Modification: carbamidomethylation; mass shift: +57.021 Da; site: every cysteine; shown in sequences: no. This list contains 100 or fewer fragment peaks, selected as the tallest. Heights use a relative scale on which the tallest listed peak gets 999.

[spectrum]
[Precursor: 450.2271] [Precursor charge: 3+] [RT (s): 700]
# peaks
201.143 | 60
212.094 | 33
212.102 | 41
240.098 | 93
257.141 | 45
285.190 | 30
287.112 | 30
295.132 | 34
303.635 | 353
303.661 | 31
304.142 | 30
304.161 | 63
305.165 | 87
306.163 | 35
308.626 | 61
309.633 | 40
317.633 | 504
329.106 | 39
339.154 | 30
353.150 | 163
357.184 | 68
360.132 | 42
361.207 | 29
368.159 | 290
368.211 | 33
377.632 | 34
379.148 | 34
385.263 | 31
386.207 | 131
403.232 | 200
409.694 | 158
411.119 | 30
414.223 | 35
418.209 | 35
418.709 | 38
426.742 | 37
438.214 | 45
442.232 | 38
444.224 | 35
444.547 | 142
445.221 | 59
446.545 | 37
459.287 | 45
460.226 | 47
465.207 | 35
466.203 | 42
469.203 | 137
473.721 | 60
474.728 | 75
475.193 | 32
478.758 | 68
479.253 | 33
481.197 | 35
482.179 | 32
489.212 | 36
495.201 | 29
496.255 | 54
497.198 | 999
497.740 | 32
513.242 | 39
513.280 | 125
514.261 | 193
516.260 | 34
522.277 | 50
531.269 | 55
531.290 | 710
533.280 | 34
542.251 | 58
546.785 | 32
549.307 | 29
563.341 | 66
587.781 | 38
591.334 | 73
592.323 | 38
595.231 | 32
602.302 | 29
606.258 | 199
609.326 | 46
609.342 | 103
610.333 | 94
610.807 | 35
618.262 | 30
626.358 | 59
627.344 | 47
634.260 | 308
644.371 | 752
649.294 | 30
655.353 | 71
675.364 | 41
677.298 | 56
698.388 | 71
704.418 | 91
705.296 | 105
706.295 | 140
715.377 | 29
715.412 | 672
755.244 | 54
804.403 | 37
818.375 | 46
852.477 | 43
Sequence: QEQE[-18.0106]HALQVER, weak, 45%; alternatively QE[-18.0106]QEHALQVER, weak, 40%
Neutral mass: 1347.659 Da
Annotation (best match):
304.161  y2
403.232  y3
531.290  y4
644.371  y5
715.412  y6
852.477  y7
426.742  y7++
610.807  y10++
497.198  b4
634.260  b5
317.633  b5++
705.296  b6
353.150  b6++
818.375  b7
409.694  b7++
473.721  b8++
587.781  b10++
386.207  y3-NH3
513.280  y4-H2O
514.261  y4-NH3
257.141  y4-H2O++
626.358  y5-H2O
627.344  y5-NH3
698.388  y6-NH3
602.302  y10-NH3++
240.098  b2-H2O
368.159  b3-H2O
308.626  b5-H2O++
465.207  b8-NH3++
469.203  a4
677.298  a6
444.224  precursor-H2O+++
444.547  precursor-NH3+++

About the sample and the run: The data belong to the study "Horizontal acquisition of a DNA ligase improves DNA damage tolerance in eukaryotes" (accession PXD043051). The sample is from Adineta vaga. Recorded for this sample: material: whole animal soluble protein extract. Enzymatic digestion was performed using trypsin. The experiment used timsTOF Pro as its mass spectrometer.